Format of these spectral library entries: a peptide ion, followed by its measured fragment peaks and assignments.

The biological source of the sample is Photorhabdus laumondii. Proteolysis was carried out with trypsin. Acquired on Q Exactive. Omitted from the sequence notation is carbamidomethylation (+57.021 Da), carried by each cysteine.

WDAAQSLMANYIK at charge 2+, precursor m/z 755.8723
#1 mz[120.081]=32
#2 mz[129.103]=8 y1-H2O
#3 mz[130.065]=38
#4 mz[130.086]=8 y1-NH3
#5 mz[132.081]=9
#6 mz[136.076]=13 Imm-Y
#7 mz[143.081]=6 int(AA)
#8 mz[147.113]=17 y1
#9 mz[159.092]=100 Imm-W
#10 mz[170.060]=20
#11 mz[171.113]=6
#12 mz[175.119]=6
#13 mz[200.103]=8 int(AQ)
#14 mz[202.086]=11
#15 mz[214.099]=7
#16 mz[255.150]=7
#17 mz[260.197]=13 y2
#18 mz[272.177]=16
#19 mz[274.118]=10 a2
#20 mz[285.087]=42
#21 mz[300.171]=10
#22 mz[302.114]=69 b2
#23 mz[328.129]=15
#24 mz[349.154]=7 int(ANY)
#25 mz[356.124]=21
#26 mz[373.151]=55 b3
#27 mz[387.212]=13
#28 mz[399.165]=6
#29 mz[423.261]=11 y3
#30 mz[427.161]=10
#31 mz[429.214]=12
#32 mz[435.738]=46
#33 mz[444.188]=14 b4
#34 mz[537.303]=18 y4
#35 mz[555.222]=6 b5-NH3
#36 mz[605.324]=7 y11(2+)
#37 mz[608.341]=26 y5
#38 mz[642.246]=8
#39 mz[676.363]=7
#40 mz[717.299]=9
#41 mz[739.382]=36 y6
#42 mz[747.359]=8 precursor-NH3(2+)
#43 mz[773.417]=26
#44 mz[830.383]=7
#45 mz[852.465]=25 y7
#46 mz[870.471]=35
#47 mz[871.348]=7
#48 mz[871.487]=26
#49 mz[872.477]=8
#50 mz[939.498]=58 y8
#51 mz[959.425]=7
#52 mz[960.422]=8
#53 mz[984.438]=11
#54 mz[1030.464]=12
#55 mz[1031.464]=14
#56 mz[1032.483]=6
#57 mz[1050.532]=22 y9-NH3
#58 mz[1067.557]=34 y9
#59 mz[1109.589]=6
#60 mz[1138.594]=31 y10
#61 mz[1178.535]=7
#62 mz[1209.634]=29 y11
#63 mz[1212.550]=7
#64 mz[1324.660]=19 y12
ID confidence: 0.99

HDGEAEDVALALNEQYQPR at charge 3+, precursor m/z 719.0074
#1 mz[157.134]=9 int(AL-CO)
#2 mz[175.119]=14 y1
#3 mz[185.129]=10 int(AL)
#4 mz[199.181]=45
#5 mz[227.175]=16
#6 mz[228.135]=6 int(LN)
#7 mz[244.093]=6 int(NE)
#8 mz[246.128]=4
#9 mz[253.093]=5 b2
#10 mz[255.145]=6 y2-NH3
#11 mz[272.172]=57 y2
#12 mz[302.115]=4
#13 mz[355.161]=5
#14 mz[356.219]=6
#15 mz[357.179]=4 int(LNE)
#16 mz[369.176]=6
#17 mz[377.636]=7 b7(2+)
#18 mz[400.230]=22 y3
#19 mz[427.170]=25 b8(2+)
#20 mz[462.689]=37 b9(2+)
#21 mz[510.191]=7 b5
#22 mz[519.232]=16 b10(2+)
#23 mz[554.748]=7 b11(2+)
#24 mz[563.294]=25 y4
#25 mz[576.312]=13
#26 mz[639.237]=7 b6
#27 mz[663.292]=6
#28 mz[674.328]=5 y5-NH3
#29 mz[691.349]=37 y5
#30 mz[732.833]=4 b14(2+)
#31 mz[734.329]=5
#32 mz[736.254]=5 b7-H2O
#33 mz[754.264]=54 b7
#34 mz[790.401]=4
#35 mz[802.386]=6 y6-H2O
#36 mz[820.395]=28 y6
#37 mz[825.332]=6 a8
#38 mz[835.373]=7
#39 mz[838.405]=41
#40 mz[853.332]=39 b8
#41 mz[906.362]=6 b9-H2O
#42 mz[917.414]=12 y7-NH3
#43 mz[924.370]=100 b9
#44 mz[928.451]=5
#45 mz[934.438]=66 y7
#46 mz[937.474]=20
#47 mz[945.408]=15
#48 mz[963.437]=10
#49 mz[1030.497]=12 y8-NH3
#50 mz[1034.477]=6
#51 mz[1037.454]=25 b10
#52 mz[1047.522]=38 y8
#53 mz[1058.493]=4
#54 mz[1066.557]=6
#55 mz[1095.545]=12
#56 mz[1101.538]=9 y9-NH3
#57 mz[1108.491]=36 b11
#58 mz[1118.560]=32 y9
#59 mz[1137.559]=5
#60 mz[1165.556]=6
#61 mz[1192.547]=5
#62 mz[1210.571]=44
#63 mz[1221.580]=6 b12
#64 mz[1231.646]=9 y10
ID confidence: 0.99

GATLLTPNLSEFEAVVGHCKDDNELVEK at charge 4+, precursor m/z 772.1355
#1 mz[212.103]=96 b3-H2O
#2 mz[215.139]=28 int(TL)
#3 mz[227.175]=11 int(LL)
#4 mz[230.114]=64 b3
#5 mz[258.145]=10 y2-H2O
#6 mz[276.155]=17 y2
#7 mz[277.118]=6 int(EF)
#8 mz[280.166]=7
#9 mz[297.192]=25
#10 mz[313.151]=11 int(TPN)
#11 mz[315.203]=13 a4
#12 mz[325.187]=66 b4-H2O
#13 mz[328.223]=9 int(TLL)
#14 mz[343.198]=30 b4
#15 mz[375.224]=12 y3
#16 mz[398.239]=7
#17 mz[408.224]=6
#18 mz[410.277]=6
#19 mz[411.261]=8
#20 mz[412.215]=6 int(PNLS)
#21 mz[426.235]=20 int(LTPN)
#22 mz[428.288]=13 a5
#23 mz[438.271]=16 b5-H2O
#24 mz[444.250]=6
#25 mz[456.282]=15 b5
#26 mz[472.289]=11
#27 mz[488.308]=8 y4
#28 mz[521.309]=6
#29 mz[539.319]=21 b6-H2O
#30 mz[541.260]=6 int(PNLSE)
#31 mz[557.330]=9 b6
#32 mz[693.819]=9 y11(2+)
#33 mz[722.329]=23 y12(2+)
#34 mz[731.394]=10 y6
#35 mz[750.416]=11 b8-H2O
#36 mz[769.496]=8
#37 mz[817.370]=5
#38 mz[821.399]=20 y14(2+)
#39 mz[837.731]=6
#40 mz[838.064]=25
#41 mz[843.736]=100 y22(3+)
#42 mz[846.419]=7 y7
#43 mz[856.918]=34 y15(2+)
#44 mz[871.414]=8
#45 mz[871.747]=16
#46 mz[877.419]=59 y23(3+)
#47 mz[912.435]=5 y16-H2O(2+)
#48 mz[921.438]=29 y16(2+)
#49 mz[961.447]=8 y8
#50 mz[987.476]=5
#51 mz[994.973]=43 y17(2+)
#52 mz[1050.489]=7 y18-H2O(2+)
#53 mz[1059.496]=30 y18(2+)
#54 mz[1079.569]=7 b11-H2O
#55 mz[1089.541]=9 y9
#56 mz[1094.003]=5 y19-H2O(2+)
#57 mz[1094.505]=8 y19-NH3(2+)
#58 mz[1103.011]=83 y19(2+)
#59 mz[1159.553]=36 y20(2+)
#60 mz[1216.581]=29 y21(2+)
#61 mz[1249.573]=10 y10
#62 mz[1265.111]=31 y22(2+)
#63 mz[1443.657]=16 y12
#64 mz[1542.719]=7 y13
ID confidence: 0.99

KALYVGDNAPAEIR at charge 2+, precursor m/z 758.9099
#1 mz[110.072]=3
#2 mz[129.066]=2
#3 mz[129.103]=38
#4 mz[136.076]=11 Imm-Y
#5 mz[147.113]=3
#6 mz[155.118]=3
#7 mz[175.119]=14 y1
#8 mz[182.129]=6 b2-H2O
#9 mz[183.113]=5 b2-NH3
#10 mz[183.149]=4
#11 mz[185.129]=3 int(AL)
#12 mz[197.165]=10
#13 mz[200.139]=11 b2
#14 mz[235.144]=3
#15 mz[240.098]=6
#16 mz[247.144]=7
#17 mz[249.160]=6 int(LY-CO)
#18 mz[258.109]=4
#19 mz[277.155]=9 int(LY)
#20 mz[285.228]=3 a3
#21 mz[288.203]=28 y2
#22 mz[295.213]=13 b3-H2O
#23 mz[296.195]=5 b3-NH3
#24 mz[313.224]=21 b3
#25 mz[315.131]=2
#26 mz[332.229]=4
#27 mz[348.193]=8 int(ALY)
#28 mz[363.202]=4
#29 mz[368.157]=5
#30 mz[376.222]=3 int(LYV)
#31 mz[412.290]=3
#32 mz[425.177]=3
#33 mz[447.260]=3 int(ALYV)
#34 mz[448.293]=10 a4
#35 mz[458.278]=3 b4-H2O
#36 mz[459.258]=3 b4-NH3
#37 mz[462.267]=3
#38 mz[476.287]=24 b4
#39 mz[547.361]=13 a5
#40 mz[554.220]=4
#41 mz[568.310]=3 y5-NH3
#42 mz[575.356]=25 b5
#43 mz[585.336]=22 y5
#44 mz[632.377]=3 b6
#45 mz[656.373]=10 y6
#46 mz[718.446]=7
#47 mz[741.396]=3
#48 mz[747.403]=7 b7
#49 mz[749.416]=4
#50 mz[749.907]=9 precursor-H2O(2+)
#51 mz[750.402]=15 precursor-NH3(2+)
#52 mz[770.416]=29 y7
#53 mz[831.531]=7
#54 mz[861.440]=2 b8
#55 mz[885.443]=11 y8
#56 mz[932.485]=6 b9
#57 mz[942.465]=100 y9
#58 mz[944.615]=5
#59 mz[1041.533]=61 y10
#60 mz[1130.682]=5
#61 mz[1204.597]=43 y11
#62 mz[1229.617]=7 b12
#63 mz[1317.682]=21 y12
#64 mz[1388.720]=18 y13
ID confidence: 0.99

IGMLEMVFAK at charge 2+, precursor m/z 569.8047
#1 mz[84.045]=2 Imm-E-H2O
#2 mz[84.082]=3 Imm-K-NH3
#3 mz[86.097]=100 Imm-L/I
#4 mz[87.056]=3
#5 mz[88.040]=1
#6 mz[101.071]=1
#7 mz[102.056]=2 Imm-E
#8 mz[104.053]=48 Imm-M
#9 mz[110.072]=3
#10 mz[113.071]=2
#11 mz[120.081]=7 Imm-F
#12 mz[129.103]=5 y1-H2O
#13 mz[130.087]=3 y1-NH3
#14 mz[136.076]=2
#15 mz[143.118]=5 a2
#16 mz[147.113]=6 y1
#17 mz[161.074]=2 int(GM-CO)
#18 mz[171.113]=15 b2
#19 mz[175.119]=2
#20 mz[183.149]=3
#21 mz[189.069]=2 int(GM)
#22 mz[200.140]=2 y2-H2O
#23 mz[201.124]=2 y2-NH3
#24 mz[211.145]=3
#25 mz[215.140]=1 int(LE-CO)
#26 mz[217.137]=11 int(ML-CO)
#27 mz[218.151]=7 y2
#28 mz[219.151]=2 y2 isotope
#29 mz[228.135]=2
#30 mz[231.116]=1 int(MV)
#31 mz[235.108]=3
#32 mz[243.134]=4 int(LE)
#33 mz[245.132]=4 int(ML)
#34 mz[246.091]=1
#35 mz[257.132]=5
#36 mz[261.090]=2 int(EM)
#37 mz[263.103]=1
#38 mz[302.154]=11 b3
#39 mz[318.179]=2 int(VFA)
#40 mz[320.125]=2
#41 mz[360.159]=3 int(EMV)
#42 mz[365.219]=15 y3
#43 mz[374.175]=5 int(MLE)
#44 mz[378.184]=1 int(MVF)
#45 mz[387.242]=1
#46 mz[419.232]=1 y7(2+)
#47 mz[431.196]=2 int(GMLE)
#48 mz[456.232]=2
#49 mz[464.287]=6 y4
#50 mz[473.245]=2 int(LEMV)
#51 mz[562.236]=2
#52 mz[595.328]=9 y5
#53 mz[661.305]=2
#54 mz[706.364]=2 y6-H2O
#55 mz[724.371]=21 y6
#56 mz[797.403]=1
#57 mz[808.373]=1
#58 mz[837.455]=19 y7
#59 mz[894.436]=1
#60 mz[911.459]=1
#61 mz[968.497]=7 y8
#62 mz[1007.508]=1 y9-H2O
#63 mz[1024.528]=1
#64 mz[1025.517]=29 y9
ID confidence: 0.99